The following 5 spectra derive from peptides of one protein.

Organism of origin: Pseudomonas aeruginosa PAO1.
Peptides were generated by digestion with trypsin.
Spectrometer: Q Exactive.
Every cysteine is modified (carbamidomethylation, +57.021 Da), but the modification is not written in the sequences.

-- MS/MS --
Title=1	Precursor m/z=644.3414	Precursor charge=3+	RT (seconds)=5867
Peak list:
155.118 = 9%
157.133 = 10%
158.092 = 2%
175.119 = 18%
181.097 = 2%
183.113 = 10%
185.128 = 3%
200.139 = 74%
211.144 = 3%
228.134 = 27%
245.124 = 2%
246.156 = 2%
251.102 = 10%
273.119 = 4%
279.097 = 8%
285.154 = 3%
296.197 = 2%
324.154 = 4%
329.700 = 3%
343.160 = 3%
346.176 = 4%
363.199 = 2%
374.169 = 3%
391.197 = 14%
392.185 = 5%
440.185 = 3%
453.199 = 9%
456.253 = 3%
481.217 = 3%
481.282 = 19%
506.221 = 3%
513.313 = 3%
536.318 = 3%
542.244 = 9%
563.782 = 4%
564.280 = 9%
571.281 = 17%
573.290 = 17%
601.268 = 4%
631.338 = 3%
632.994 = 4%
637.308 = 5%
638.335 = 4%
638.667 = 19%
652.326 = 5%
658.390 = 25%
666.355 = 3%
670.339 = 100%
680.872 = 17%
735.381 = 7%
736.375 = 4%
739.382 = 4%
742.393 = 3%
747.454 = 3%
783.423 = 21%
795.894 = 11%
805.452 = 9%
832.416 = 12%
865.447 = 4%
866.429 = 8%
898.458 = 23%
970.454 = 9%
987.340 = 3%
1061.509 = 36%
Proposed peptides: {"ALRDDVANDRFPVVTSR": 0.99}
Ions assigned:
  157.133 a2
  158.092 y1-NH3
  175.119 y1
  185.128 b2
  245.124 y2-NH3
  285.154 int. VAN
  296.197 int. PVV
  329.700 y6^2
  346.176 y3-NH3
  363.199 y3
  456.253 b4
  481.282 y8^2
  563.782 b10^2
  571.281 b5
  631.338 y11^2
  637.308 b11^2
  638.335 precursor-H2O^3
  638.667 precursor-NH3^3
  658.390 y6
  670.339 b6
  680.872 y12^2
  735.381 b13^2
  795.894 y14^2
  805.452 y7
  865.447 y15-NH3^2
  970.454 b9

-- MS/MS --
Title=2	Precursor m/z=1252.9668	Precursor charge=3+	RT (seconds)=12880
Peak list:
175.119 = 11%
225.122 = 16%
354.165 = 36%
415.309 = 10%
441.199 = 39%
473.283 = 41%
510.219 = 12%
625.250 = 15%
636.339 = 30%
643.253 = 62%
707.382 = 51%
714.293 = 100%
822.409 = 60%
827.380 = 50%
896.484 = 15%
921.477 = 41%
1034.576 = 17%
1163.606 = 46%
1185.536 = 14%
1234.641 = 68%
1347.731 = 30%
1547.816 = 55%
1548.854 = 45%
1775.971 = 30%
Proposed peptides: {"[-17.0265]-QLESSDALSEAAEADLQQLQVSLIAELVDAYGQLR": 0.99}
Ions assigned:
  175.119 y1
  225.122 b2
  354.165 b3
  441.199 b4
  473.283 y4
  510.219 b5-H2O
  625.250 b6-H2O
  636.339 y5
  643.253 b6
  707.382 y6
  714.293 b7
  822.409 y7
  827.380 b8
  921.477 y8
  1034.576 y9
  1163.606 y10
  1185.536 b12
  1234.641 y11
  1347.731 y12
  1547.816 y14

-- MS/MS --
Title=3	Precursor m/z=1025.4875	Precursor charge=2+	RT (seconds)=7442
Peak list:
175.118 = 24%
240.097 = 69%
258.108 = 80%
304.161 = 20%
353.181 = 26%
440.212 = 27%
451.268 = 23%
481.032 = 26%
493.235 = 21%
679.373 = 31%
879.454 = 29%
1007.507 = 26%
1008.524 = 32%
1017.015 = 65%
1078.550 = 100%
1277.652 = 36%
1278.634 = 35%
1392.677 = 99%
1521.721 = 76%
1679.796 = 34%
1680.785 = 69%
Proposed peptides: {"EQLSAEDAQAQAEVELYR": 0.99}
Ions assigned:
  175.118 y1
  240.097 b2-H2O
  258.108 b2
  353.181 b3-H2O
  440.212 b4-H2O
  451.268 y3
  679.373 y5
  879.454 y7
  1007.507 y8
  1078.550 y9
  1277.652 y11
  1392.677 y12
  1521.721 y13
  1679.796 y15

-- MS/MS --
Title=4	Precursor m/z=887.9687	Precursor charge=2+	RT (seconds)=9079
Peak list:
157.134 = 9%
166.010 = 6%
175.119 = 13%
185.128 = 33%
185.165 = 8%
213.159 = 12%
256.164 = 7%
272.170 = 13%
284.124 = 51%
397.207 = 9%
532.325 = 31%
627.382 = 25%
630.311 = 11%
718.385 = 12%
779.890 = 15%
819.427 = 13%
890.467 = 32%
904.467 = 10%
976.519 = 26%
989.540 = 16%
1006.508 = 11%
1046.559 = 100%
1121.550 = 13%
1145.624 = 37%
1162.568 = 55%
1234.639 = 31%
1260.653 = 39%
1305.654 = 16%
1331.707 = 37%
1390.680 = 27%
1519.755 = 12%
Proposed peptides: {"LAASTADVGVATADLFPR": 0.99}
Ions assigned:
  157.134 a2
  175.119 y1
  185.128 b2
  256.164 b3
  272.170 y2
  532.325 y4
  630.311 b7
  718.385 y6
  819.427 y7
  890.467 y8
  989.540 y9
  1046.559 y10
  1145.624 y11
  1260.653 y12
  1331.707 y13
  1519.755 y15

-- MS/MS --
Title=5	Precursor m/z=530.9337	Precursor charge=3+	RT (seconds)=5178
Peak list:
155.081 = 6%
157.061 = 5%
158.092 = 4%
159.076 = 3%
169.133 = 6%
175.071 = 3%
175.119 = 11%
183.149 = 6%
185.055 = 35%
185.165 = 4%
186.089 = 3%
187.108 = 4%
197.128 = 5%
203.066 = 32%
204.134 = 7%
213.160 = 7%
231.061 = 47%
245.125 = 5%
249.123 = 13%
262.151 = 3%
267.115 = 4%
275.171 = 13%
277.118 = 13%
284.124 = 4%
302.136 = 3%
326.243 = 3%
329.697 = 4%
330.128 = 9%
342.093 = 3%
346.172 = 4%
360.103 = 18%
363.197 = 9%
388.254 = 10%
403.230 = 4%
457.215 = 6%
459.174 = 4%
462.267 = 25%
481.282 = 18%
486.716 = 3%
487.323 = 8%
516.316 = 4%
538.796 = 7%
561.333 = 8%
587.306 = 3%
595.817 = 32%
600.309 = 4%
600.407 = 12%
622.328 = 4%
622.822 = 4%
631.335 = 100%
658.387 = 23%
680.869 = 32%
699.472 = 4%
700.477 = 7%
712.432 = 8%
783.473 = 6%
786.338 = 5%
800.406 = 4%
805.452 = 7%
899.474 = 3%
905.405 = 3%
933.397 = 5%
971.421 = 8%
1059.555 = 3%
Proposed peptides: {"DDVANDRFPVVTSR": 0.99}
Ions assigned:
  158.092 y1-NH3
  169.133 int. PV-CO
  175.119 y1
  186.089 int. AN
  197.128 int. PV
  203.066 a2
  231.061 b2
  245.125 y2-NH3
  262.151 y2
  302.136 a3
  329.697 y6^2
  330.128 b3
  346.172 y3-NH3
  363.197 y3
  403.230 y7^2
  457.215 int. ANDR
  462.267 y4
  481.282 y8^2
  538.796 y9^2
  561.333 y5
  587.306 y10-NH3^2
  595.817 y10^2
  622.328 y11-H2O^2
  622.822 y11-NH3^2
  631.335 y11^2
  658.387 y6
  680.869 y12^2
  786.338 b7
  805.452 y7
  905.405 a8
  933.397 b8
  1059.555 y9-NH3
Likely interfering peptide: DDEVIVIAGK (2+), giving y2 204.134, y3 275.171, b3 360.103, y4 388.254, b4 459.174, y5 487.323, y6 600.407, y7 699.472

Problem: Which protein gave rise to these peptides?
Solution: Multidrug efflux outer membrane protein OprN (oprN, Q9I0Y7).

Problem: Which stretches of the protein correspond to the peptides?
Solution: ALRDDVANDRFPVVTSR (94-110), DDVANDRFPVVTSR (97-110), QLESSDALSEAAEADLQQLQVSLIAELVDAYGQLR (152-186), LAASTADVGVATADLFPR (300-317), EQLSAEDAQAQAEVELYR (438-455).

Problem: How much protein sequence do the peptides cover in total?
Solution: 88 of 472 residues; coverage 19%.